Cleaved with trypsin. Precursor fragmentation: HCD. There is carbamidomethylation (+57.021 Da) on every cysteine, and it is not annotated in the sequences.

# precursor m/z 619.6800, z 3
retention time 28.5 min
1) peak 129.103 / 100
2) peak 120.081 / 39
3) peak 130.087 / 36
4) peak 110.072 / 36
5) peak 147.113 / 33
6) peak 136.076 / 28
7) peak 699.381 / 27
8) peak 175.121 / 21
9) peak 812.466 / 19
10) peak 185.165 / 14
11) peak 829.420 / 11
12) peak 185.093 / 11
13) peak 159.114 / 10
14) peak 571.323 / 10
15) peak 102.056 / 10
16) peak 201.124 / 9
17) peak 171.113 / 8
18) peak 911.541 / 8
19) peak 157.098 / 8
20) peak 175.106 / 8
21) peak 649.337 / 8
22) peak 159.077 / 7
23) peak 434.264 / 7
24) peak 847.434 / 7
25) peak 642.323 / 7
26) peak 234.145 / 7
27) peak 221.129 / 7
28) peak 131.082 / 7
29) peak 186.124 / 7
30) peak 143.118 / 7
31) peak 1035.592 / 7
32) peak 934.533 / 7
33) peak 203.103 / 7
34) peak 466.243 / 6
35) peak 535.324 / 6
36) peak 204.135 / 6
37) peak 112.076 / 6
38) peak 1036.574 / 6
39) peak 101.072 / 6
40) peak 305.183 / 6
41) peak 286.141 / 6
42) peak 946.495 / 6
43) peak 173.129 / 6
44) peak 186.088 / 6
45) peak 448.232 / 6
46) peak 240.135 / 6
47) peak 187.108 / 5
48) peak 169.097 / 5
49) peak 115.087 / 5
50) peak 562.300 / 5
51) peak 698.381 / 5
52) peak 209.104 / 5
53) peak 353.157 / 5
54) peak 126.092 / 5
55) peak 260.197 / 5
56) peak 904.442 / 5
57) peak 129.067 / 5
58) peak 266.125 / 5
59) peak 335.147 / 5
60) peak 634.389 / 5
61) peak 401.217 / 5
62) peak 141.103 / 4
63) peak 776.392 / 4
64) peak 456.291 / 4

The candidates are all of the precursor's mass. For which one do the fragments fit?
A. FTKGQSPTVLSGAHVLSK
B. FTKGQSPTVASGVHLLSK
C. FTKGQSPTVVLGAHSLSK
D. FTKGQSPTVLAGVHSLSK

Answer C: FTKGQSPTVVLGAHSLSK.

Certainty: 99%
Fragment ions: {"y_1": 147.113, "y_2": 234.145, "y_4": 434.264, "y_5": 571.323, "y_7": 699.381, "y_8": 812.466, "y_9": 911.541, "b_5": 562.300, "b_6": 649.337, "b_8": 847.434, "b_9": 946.495, "y_1-H2O": 129.103, "y_1-NH3": 130.087, "b_8-H2O": 829.420, "a_2": 221.129, "internal-GAH": 266.125, "internal-SPT": 286.141, "internal-GAHS": 353.157, "internal-KGQS": 401.217, "imm(Q)": 101.072, "imm(H)": 110.072, "imm(F)": 120.081}